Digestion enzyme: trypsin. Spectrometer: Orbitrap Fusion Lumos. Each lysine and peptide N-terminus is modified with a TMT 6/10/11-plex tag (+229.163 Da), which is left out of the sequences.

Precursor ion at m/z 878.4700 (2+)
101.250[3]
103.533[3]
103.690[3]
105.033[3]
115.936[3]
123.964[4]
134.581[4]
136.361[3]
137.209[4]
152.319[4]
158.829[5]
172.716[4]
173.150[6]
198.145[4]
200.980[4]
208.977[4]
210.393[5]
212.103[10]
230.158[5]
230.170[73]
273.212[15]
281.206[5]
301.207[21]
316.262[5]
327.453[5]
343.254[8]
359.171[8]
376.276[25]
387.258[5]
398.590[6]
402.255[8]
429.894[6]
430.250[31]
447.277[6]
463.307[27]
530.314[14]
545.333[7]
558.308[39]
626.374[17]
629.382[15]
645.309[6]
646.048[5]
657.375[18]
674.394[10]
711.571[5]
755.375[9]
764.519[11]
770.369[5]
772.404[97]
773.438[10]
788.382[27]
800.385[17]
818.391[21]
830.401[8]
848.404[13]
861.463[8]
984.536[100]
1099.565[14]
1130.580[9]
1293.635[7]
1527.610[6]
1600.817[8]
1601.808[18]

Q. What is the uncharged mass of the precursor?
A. Evaluating 2 × (m/z − 1.00728) gives 1754.925 Da.

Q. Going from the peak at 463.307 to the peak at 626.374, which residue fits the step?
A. gap=163.067; residue=tyrosine (Y); residue mass=163.063

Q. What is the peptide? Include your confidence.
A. AEQVDPNFYSK
Match probability: 99%

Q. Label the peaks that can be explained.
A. 212.103: int PN | 230.170: tag ion | 273.212: a1 | 301.207: b1 | 359.171: int PNF | 376.276: y1 | 402.255: a2 | 430.250: b2 | 463.307: y2 | 530.314: a3 | 558.308: b3 | 626.374: y3 | 629.382: a4 | 657.375: b4 | 755.375: b5-NH3 | 772.404: b5 | 773.438: y4 | 984.536: y6 | 1099.565: y7 | 1293.635: b9

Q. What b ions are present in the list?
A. b1, b2, b3, b4, b5 and b9.

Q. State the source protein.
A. Regulator of microtubule dynamics protein 1 (RMDN1, A0A8C0MH14), residues 254 to 264.

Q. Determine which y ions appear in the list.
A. y1, y2, y3, y4, y6 and y7.